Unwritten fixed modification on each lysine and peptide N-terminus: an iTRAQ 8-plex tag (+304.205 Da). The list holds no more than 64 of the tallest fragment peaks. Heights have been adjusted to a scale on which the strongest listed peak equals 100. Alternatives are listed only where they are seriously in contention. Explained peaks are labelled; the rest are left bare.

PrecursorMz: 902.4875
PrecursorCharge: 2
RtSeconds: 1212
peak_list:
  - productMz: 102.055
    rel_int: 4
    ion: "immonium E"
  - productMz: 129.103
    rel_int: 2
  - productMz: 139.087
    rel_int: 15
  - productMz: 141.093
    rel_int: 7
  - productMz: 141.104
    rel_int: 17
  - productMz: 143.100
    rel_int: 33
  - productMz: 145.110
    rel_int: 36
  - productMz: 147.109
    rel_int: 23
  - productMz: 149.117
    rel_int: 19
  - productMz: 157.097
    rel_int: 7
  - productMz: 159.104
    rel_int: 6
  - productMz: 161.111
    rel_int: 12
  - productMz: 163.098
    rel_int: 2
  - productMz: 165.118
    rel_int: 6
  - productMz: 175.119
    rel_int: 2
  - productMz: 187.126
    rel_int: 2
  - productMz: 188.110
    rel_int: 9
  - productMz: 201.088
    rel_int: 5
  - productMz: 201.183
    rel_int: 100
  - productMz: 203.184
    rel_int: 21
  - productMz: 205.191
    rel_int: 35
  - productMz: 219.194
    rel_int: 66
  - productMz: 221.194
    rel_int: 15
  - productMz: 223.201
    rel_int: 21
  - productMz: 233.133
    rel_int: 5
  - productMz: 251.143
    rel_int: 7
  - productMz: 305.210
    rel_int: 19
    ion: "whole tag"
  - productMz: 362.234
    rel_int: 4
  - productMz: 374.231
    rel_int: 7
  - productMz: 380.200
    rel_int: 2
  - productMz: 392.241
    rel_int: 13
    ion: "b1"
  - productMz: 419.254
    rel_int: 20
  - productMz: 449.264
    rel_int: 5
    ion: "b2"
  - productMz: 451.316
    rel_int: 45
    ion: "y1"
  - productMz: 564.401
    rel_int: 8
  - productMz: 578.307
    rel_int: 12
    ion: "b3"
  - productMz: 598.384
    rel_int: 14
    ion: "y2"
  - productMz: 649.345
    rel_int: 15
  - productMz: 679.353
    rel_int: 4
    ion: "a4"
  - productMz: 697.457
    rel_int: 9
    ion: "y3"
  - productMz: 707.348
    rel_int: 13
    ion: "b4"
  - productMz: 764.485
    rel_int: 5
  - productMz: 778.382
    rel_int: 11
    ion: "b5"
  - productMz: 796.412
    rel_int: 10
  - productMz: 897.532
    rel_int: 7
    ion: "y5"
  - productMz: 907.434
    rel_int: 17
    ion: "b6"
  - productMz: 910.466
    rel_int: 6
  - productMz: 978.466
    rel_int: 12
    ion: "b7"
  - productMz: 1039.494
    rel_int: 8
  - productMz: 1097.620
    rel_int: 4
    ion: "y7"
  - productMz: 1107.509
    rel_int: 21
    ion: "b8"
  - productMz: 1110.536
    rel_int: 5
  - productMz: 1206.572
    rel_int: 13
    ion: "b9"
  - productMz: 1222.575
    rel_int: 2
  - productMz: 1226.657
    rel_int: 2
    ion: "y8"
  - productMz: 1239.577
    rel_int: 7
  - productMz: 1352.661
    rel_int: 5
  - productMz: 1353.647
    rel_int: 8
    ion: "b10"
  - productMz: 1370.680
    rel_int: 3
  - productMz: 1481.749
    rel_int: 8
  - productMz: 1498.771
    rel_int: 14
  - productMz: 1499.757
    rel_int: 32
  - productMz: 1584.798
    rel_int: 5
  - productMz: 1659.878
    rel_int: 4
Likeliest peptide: SGEEAEAEVFK [fairly high]
Modified residues: only the fixed ones; Elemental formula: C65[13C]14H126N18[15N]2O27; Monoisotopic mass: 1802.9512 Da; Precursor error: +5.1 ppm; Measured neutral mass: 1802.960 Da

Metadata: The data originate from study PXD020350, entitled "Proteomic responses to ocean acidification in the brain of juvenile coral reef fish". Species: Acanthochromis polyacanthus. Sample conditions: material: whole brain; time: juvenile, 5 weeks old; extract: protein, tryptic peptides, SCX fractionated; mixed channels: control and elevated CO2 (short-term, long-term, inter-generational) for sensitive and tolerant parental phenotypes. Digest: trypsin. MS used: Q Exactive HF.